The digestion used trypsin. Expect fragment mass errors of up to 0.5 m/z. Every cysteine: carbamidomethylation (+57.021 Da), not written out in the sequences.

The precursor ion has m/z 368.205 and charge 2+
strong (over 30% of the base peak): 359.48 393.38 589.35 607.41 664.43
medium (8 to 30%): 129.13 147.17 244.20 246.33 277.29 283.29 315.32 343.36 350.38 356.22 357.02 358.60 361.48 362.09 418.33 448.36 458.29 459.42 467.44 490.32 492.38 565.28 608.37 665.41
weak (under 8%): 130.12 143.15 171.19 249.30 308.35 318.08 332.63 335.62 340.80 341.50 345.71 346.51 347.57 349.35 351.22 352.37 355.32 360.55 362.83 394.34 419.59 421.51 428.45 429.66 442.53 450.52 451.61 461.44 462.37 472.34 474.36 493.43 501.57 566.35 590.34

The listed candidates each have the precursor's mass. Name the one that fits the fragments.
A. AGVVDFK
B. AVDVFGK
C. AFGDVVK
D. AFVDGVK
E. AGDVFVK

Candidate E. The counts of b and y ions that match are 7 for A, 9 for B, 7 for C, 8 for D and 12 for E.

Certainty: 0.99
Peak annotations: 607.41 [y5], 664.43 [y6], 393.38 [y3], 589.35 [b6], 359.48 [p-H2O++], 492.38 [y4], 129.13 [b2], 244.20 [b3], 608.37 [y5 iso1], 147.17 [y1], 343.36 [b4], 665.41 [y6 iso1], 246.33 [y2], 490.32 [b5], 472.34 [b5-H2O], 394.34 [y3 iso1], 493.43 [y4 iso1], 474.36 [y4-H2O]